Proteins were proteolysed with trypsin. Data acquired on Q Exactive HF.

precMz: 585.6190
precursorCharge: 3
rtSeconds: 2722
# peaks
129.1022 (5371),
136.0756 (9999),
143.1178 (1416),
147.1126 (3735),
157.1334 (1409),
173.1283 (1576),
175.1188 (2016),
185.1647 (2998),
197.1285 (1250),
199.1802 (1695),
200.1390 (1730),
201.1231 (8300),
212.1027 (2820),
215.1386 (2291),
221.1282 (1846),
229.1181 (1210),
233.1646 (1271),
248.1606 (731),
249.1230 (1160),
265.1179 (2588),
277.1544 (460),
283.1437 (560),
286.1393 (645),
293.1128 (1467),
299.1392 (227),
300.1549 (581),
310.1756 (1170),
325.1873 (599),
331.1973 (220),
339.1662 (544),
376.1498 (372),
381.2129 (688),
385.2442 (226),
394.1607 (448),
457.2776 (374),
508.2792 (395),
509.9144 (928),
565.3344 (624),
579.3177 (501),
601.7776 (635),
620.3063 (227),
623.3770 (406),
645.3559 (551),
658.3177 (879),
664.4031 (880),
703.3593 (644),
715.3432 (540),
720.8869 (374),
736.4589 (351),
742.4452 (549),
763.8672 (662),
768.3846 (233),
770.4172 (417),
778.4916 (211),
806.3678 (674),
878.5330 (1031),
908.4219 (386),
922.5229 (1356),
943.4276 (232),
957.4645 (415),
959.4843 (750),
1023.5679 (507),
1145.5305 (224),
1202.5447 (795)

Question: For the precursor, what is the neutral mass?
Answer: Evaluating 3 × (m/z − 1.00728) gives 1753.835 Da.

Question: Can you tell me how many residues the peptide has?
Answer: The peptide is 15 residues long.

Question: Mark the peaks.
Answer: 147.1126 -> y1 +K; 310.1756 -> y2 +Y; 620.3063 -> y4 +YF; 806.3678 -> y6 +AD; 943.4276 -> y7 +H; 1145.5305 -> y9 +TT; 1202.5447 -> y10 +G; 601.7776 -> y10^2; 658.3177 -> y11^2 +I; 715.3432 -> y12^2 +N; 763.8672 -> y13^2 +P; 229.1181 -> b2 +DI; 129.1022 -> y1-18; 201.1231 -> a2; 325.1873 -> internal-IPN; 136.0756 -> imm(Y)

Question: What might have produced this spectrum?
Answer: DIPNIGTTHADYFYK
Estimated probability: 99%

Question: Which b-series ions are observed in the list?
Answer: b2.

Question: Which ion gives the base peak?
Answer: m/z 136.0756 is identified as imm(Y), representing the immonium ion of tyrosine.

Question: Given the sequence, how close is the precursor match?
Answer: The deviation from the calculated m/z of 585.6177 is +2.3 ppm.